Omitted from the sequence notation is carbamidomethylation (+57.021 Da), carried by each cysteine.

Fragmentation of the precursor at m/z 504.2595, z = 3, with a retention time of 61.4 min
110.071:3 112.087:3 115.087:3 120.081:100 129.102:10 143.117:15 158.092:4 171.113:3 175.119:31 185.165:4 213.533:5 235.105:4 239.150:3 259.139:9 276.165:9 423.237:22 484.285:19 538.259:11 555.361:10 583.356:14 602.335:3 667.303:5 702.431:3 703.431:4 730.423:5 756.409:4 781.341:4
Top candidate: IVRDVFNEDFTR (very high)
Modified residues: none
Elemental formula: C67H103N19O21
Calculated mass: 1509.7576 Da
Error: -0.6 ppm
Share of listed intensity explained: 82%
Bond coverage: 8 of 11
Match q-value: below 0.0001
Measured neutral mass: 1509.757 Da
Peaks accounted for:
* 175.119 = y1
* 276.165 = y2
* 423.237 = y3
* 538.259 = y4
* 667.303 = y5
* 781.341 = y6
* 484.285 = b4
* 583.356 = b5
* 730.423 = b6
* 158.092 = y1-NH3
* 259.139 = y2-NH3
* 185.165 = a2
* 555.361 = a5
* 702.431 = a6
* 112.087 = immonium R-NH3
* 120.081 = immonium F

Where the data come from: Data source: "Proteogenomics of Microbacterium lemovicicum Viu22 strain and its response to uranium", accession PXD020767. Species of origin: Microbacterium sp. LEw-1055. Conditions of this sample: strain: Viu22. Proteins were digested with trypsin. The data come from Q Exactive HF.